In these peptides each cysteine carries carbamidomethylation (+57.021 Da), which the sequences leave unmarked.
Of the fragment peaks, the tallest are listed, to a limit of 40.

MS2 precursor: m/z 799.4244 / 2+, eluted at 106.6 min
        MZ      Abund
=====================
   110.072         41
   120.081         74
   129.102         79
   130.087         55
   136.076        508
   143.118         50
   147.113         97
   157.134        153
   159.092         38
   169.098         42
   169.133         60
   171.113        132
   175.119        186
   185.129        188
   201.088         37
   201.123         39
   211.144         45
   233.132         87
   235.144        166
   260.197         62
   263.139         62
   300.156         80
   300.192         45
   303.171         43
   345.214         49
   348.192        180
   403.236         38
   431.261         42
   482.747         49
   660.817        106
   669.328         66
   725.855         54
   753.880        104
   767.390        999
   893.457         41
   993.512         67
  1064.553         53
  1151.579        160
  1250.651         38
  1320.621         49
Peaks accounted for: y1+ +K at 147.113, y2+ +L at 260.197, y9+ at 993.512, y10+ +A at 1064.553, y11+ +S at 1151.579, y12+ +V at 1250.651, b2+ +AI at 185.129, b3+ +Y at 348.192, y1-H2O+ at 129.102, y1-NH3+ at 130.087, b13-H2O+ at 1320.621, a2+ at 157.134, imm(Y) at 136.076
Peptide: AIYVSASTDDTTLLK
Estimated confidence: 99%
Formula: C70H116N16O26
Theoretical neutral mass: 1596.8247 Da
Precursor error: +6.0 ppm
Explained intensity: 38%
Bonds covered: 7 of 14
Protein: CUB_2 domain-containing protein (B0024.4, Q17420)
Location: 39-53
Taxon: Caenorhabditis elegans
Precursor neutral mass: 1596.834 Da
Termini: one end was not made by the enzyme

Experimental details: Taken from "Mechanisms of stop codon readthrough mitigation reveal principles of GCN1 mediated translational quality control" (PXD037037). Species listed for the study: Caenorhabditis elegans and Homo sapiens. Cleaved with trypsin. The instrument in this experiment was Q Exactive HF; ions were fragmented by HCD.